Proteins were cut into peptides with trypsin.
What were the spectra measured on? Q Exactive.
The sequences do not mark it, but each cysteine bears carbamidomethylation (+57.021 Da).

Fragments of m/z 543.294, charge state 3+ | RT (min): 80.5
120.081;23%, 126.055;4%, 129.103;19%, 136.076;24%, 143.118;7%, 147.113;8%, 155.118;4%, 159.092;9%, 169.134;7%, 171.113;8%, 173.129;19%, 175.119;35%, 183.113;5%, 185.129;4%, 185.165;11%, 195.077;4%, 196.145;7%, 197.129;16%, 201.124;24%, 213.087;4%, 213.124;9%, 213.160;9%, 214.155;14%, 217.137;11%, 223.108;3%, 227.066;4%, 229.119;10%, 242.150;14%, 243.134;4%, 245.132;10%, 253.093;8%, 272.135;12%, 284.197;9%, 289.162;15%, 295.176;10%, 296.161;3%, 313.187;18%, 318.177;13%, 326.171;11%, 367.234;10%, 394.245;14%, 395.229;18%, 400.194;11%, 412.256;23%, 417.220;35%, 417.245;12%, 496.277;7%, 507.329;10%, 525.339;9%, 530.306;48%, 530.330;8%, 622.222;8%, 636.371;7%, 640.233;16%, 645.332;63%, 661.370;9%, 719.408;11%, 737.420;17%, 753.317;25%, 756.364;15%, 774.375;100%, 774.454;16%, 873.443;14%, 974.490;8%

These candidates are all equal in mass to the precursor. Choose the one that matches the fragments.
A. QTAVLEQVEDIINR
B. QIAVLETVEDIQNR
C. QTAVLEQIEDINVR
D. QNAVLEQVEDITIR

QIAVLETVEDIQNR (B). Matched fragment ions of the b and y series: 2 for A, 12 for B, 1 for C and 1 for D.

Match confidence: 99%
Peaks accounted for:
| m/z | ion |
|---|---|
| 143.118 | internal AV-CO |
| 171.113 | internal AV |
| 173.129 | internal TV-CO |
| 175.119 | y1 |
| 183.113 | internal TV-H2O |
| 185.129 | internal IA |
| 185.165 | internal VL-CO |
| 201.124 | internal TV |
| 213.160 | internal VL |
| 214.155 | a2 |
| 229.119 | internal VE |
| 242.150 | b2 |
| 243.134 | internal LE |
| 272.135 | y2-NH3 |
| 284.197 | internal IAV |
| 289.162 | y2 |
| 295.176 | b3-H2O |
| 296.161 | b3-NH3 |
| 313.187 | b3 |
| 394.245 | b4-H2O |
| 395.229 | b4-NH3 |
| 400.194 | y3-NH3 |
| 412.256 | b4 |
| 417.220 | y3 |
| 507.329 | b5-H2O |
| 525.339 | b5 |
| 530.306 | y4 |
| 636.371 | b6-H2O |
| 645.332 | y5 |
| 737.420 | b7-H2O |
| 756.364 | y6-H2O |
| 774.375 | y6 |
| 873.443 | y7 |
| 974.490 | y8 |
Probably mixed in: DHADSNIVIMLVGNK [z=3] - y1 147.113, b2 253.093, y3 318.177, y4 417.245, y5 530.330, b6 640.233, y6 661.370, b7 753.317, y7 774.454